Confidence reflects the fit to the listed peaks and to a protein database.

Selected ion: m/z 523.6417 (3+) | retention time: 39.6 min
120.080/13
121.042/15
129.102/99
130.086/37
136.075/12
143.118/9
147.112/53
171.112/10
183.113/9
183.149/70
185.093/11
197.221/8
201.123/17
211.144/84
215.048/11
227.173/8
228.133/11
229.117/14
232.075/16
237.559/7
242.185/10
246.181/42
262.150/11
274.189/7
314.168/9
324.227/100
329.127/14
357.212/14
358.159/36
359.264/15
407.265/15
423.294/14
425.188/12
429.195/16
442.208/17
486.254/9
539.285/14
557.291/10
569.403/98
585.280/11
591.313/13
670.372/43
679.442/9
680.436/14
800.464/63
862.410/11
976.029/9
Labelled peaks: 147.112 [y1 +K]; 246.181 [y2 +V]; 359.264 [y3 +I]; 569.403 [y5 +PI]; 800.464 [y7 +CQ]; 242.185 [b2 +LK]; 357.212 [b3 +D]; 670.372 [b6 +LEA]; 129.102 [y1-H2O]; 130.086 [y1-NH3]; 680.436 [y6-NH3]; 314.168 [internal-LEA]; 324.227 [internal-PII]; 329.127 [internal-CQP]; 358.159 [internal-DLE]; 423.294 [internal-PIIV]; 429.195 [internal-DLEA]; 442.208 [internal-CQPI]; 486.254 [internal-KDLE]
Call: LKDLEAVCQPIIVK
Certainty: almost certain, 99%
Mods: none
Monoisotopic mass: 1567.9008 Da
Matched intensity: 61%
Observed mass: 1567.903 Da

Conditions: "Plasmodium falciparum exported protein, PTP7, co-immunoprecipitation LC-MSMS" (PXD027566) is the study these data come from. Taxonomy: Plasmodium falciparum 3D7. Conditions of this sample: material: infected red blood cells, mid-trophozoite stage; genotype: PTP7-GFP endogenous tag; treatment: GFP-Trap pull-down of PTP7-GFP; time: mid-trophozoite stage; medium: RPMI 1640 with human serum and AlbuMAX II, human red blood cells; extract: co-immunoprecipitation eluate (GFP-Trap). Proteins were cut into peptides with trypsin. MS/MS acquired on Q Exactive HF.